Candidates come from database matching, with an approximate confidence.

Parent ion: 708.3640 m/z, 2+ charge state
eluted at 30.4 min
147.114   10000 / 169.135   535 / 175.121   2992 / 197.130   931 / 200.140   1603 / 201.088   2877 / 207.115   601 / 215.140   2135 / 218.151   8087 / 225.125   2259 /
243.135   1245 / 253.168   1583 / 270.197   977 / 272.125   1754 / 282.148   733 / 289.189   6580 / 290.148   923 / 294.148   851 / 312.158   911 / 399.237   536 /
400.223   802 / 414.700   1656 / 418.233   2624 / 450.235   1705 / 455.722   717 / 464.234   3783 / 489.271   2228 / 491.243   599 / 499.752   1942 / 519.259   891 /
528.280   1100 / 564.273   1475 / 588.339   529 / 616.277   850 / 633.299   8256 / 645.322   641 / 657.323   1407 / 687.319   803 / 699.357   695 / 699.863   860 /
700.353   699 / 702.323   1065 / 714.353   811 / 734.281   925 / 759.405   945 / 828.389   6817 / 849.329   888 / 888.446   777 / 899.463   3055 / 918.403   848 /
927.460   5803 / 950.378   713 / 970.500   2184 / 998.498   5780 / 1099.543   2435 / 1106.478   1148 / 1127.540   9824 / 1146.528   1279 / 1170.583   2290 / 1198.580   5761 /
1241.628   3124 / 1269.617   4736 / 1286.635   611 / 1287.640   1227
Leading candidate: IREEEGNVAEAAK (prob. 0.99)
Elemental formula: C58H98N18O23
Calculated mass: 1414.7052 Da
Precursor error: +5.8 ppm
Intensity explained: 76%
Cleavages seen: 11 of 12
Taxon: Bombyx mori
Precursor neutral mass: 1414.713 Da
Residues the ladder does not order: I1-R2
Fragment matches: y1 +K 147.114, y2 +A 218.151, y3 +A 289.189, y4 +E 418.233, y5 +A 489.271, y6 +V 588.339, y8 +GN 759.405, y9 +E 888.446, y11 +EE 1146.528, b2 +IR 270.197, b3 +E 399.237, b4 +E 528.280, b5 +E 657.323, b6 +G 714.353, b7 +N 828.389, b7²⁺ 414.700, b8 +V 927.460, b8²⁺ 464.234, b9 +A 998.498, b9²⁺ 499.752, b10 +E 1127.540, b10²⁺ 564.273, b11 +A 1198.580, b12 +A 1269.617, y2-H2O 200.140, y4-H2O 400.223, b2-NH3 253.168, b8-NH3²⁺ 455.722, b9-NH3²⁺ 491.243, a8 899.463, a9 970.500, a10 1099.543, a11 1170.583, a12 1241.628, p-H2O²⁺ 699.357, int(AE) 201.088, int(AEA) 272.125, p-H2O²⁺ iso1 699.863

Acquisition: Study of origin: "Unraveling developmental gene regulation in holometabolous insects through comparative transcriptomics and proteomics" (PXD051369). Material from Bombyx mori was analysed. Cleavage enzyme: trypsin. The instrument in this experiment was Orbitrap Exploris 480; ions were fragmented by HCD.